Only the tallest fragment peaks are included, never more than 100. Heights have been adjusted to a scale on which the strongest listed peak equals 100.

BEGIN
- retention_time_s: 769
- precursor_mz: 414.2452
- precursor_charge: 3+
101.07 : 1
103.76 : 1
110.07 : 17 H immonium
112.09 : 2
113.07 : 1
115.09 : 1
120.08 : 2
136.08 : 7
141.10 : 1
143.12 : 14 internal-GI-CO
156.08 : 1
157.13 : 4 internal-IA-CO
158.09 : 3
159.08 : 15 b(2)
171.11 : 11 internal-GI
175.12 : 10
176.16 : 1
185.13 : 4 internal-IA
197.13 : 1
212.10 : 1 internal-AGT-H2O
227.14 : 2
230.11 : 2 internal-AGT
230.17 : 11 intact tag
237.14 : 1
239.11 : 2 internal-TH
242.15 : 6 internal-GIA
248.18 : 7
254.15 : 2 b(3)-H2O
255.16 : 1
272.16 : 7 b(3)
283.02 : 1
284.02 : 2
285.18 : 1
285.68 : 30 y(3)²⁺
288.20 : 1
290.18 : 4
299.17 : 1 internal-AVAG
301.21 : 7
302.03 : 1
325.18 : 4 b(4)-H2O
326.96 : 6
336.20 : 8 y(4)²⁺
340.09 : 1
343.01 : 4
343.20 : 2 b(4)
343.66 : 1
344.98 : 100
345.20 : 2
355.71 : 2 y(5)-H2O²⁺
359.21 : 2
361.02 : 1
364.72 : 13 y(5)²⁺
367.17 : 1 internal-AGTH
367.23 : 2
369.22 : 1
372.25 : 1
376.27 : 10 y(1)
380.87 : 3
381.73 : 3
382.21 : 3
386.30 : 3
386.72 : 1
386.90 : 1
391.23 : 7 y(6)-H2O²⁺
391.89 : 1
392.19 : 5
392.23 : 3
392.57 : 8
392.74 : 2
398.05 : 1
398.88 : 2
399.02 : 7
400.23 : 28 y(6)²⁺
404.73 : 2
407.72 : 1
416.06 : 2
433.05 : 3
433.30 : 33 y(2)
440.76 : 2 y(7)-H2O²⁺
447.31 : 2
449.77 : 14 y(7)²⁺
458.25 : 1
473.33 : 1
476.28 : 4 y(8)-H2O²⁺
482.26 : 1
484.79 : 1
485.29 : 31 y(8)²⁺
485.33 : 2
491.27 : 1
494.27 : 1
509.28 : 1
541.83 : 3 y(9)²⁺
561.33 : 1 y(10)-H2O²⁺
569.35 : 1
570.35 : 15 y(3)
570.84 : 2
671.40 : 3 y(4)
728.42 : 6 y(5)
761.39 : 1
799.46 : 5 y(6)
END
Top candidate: TGIAVAGTHGK(tmt) (0.99)
Modifications: a TMT 6/10/11-plex tag on K11
Calculated mass: 1239.7138 Da
Intensity explained: 56%
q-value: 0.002
Protein: UDP-N-acetylmuramate--L-alanine ligase (murC, A0ABX6NFP6)
Location: 107-117
Order not fixed by the main ion series: T1-G2

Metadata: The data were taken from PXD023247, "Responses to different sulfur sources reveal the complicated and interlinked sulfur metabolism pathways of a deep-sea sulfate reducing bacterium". Organism(s): Oceanidesulfovibrio marinus. The sample: run type: fraction series; strain: CS1; material: cells. Proteins were cut into peptides with trypsin. Which instrument and fragmentation? Q Exactive Plus and HCD.